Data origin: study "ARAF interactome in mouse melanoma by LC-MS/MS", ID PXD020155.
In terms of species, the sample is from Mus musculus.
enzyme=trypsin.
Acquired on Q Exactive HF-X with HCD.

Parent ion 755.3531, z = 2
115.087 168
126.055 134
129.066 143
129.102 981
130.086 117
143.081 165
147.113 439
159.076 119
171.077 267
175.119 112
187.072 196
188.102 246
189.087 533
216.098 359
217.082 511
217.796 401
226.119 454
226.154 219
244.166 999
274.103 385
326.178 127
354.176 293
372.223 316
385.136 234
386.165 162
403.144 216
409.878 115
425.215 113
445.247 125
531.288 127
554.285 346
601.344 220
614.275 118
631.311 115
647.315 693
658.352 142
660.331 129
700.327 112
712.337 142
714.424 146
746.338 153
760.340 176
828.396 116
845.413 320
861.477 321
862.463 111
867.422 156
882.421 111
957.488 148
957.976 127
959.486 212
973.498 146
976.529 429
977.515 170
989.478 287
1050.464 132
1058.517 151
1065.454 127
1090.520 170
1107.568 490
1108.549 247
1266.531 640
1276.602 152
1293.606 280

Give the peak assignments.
[(129.102, "y1-18"), (130.086, "y1-17"), (147.113, "y1"), (159.076, "EG-28 internal"), (187.072, "EG internal"), (189.087, "a2"), (217.082, "b2"), (226.154, "y2-18"), (244.166, "y2"), (274.103, "b3"), (385.136, "b4-18"), (403.144, "b4"), (445.247, "y4"), (554.285, "y9(2+)"), (601.344, "y5"), (647.315, "y11(2+)"), (714.424, "y6"), (746.338, "p-18(2+)"), (861.477, "y7"), (959.486, "y8-17"), (976.529, "y8"), (1065.454, "b9"), (1090.520, "y9-17"), (1107.568, "y9"), (1266.531, "b11"), (1276.602, "y11-17"), (1293.606, "y11")]

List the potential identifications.
SEGEMDFLRSNPK
Certainty: 99%

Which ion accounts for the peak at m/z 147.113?
The peak at m/z 147.113 is y1: the last residue (K), charge 1+.